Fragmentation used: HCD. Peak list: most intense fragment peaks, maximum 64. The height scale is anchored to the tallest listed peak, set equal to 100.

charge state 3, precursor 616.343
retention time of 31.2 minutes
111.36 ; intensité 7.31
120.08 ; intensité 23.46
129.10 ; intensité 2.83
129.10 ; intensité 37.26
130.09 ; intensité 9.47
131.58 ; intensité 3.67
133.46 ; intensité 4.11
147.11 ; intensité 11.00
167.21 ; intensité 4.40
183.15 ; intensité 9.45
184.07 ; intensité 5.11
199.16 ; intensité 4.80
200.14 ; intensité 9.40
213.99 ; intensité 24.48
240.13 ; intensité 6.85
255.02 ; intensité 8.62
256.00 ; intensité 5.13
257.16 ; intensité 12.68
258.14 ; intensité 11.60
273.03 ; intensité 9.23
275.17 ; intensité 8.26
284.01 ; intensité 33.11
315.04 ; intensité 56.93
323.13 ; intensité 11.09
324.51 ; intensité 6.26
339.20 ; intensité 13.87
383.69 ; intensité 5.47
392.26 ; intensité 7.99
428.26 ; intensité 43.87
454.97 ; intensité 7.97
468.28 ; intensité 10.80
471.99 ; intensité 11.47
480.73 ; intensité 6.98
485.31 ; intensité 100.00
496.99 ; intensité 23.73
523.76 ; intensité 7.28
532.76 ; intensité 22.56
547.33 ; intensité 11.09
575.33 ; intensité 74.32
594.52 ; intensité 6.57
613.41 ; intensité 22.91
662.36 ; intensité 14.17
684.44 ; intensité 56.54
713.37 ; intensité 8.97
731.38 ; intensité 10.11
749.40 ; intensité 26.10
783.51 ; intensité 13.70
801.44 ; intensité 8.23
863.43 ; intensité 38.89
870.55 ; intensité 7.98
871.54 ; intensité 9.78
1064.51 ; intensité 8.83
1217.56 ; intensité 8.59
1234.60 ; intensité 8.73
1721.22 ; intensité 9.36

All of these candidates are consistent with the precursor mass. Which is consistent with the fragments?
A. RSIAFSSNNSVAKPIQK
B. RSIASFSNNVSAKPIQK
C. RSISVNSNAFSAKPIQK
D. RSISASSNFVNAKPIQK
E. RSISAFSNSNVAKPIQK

It's A: RSIAFSSNNSVAKPIQK. Ion matches (b and y): 16 for A, 11 for B, 6 for C, 6 for D and 13 for E.

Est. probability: 99%
Explained peaks: 120.08 F immonium | 129.10 y1-H2O | 130.09 y1-NH3 | 147.11 y1 | 200.14 int AK | 257.16 y2-H2O | 258.14 y2-NH3 | 275.17 y2 | 339.20 int PIQ | 392.26 y7^2 | 428.26 b4 | 468.28 y4-NH3 | 480.73 b9-NH3^2 | 485.31 y4 | 523.76 b10-H2O^2 | 532.76 b10^2 | 547.33 a5 | 575.33 b5 | 613.41 y5 | 662.36 b6 | 684.44 y6 | 731.38 b7-H2O | 749.40 b7 | 783.51 y7 | 863.43 b8 | 870.55 y8 | 1064.51 b10 | 1234.60 b12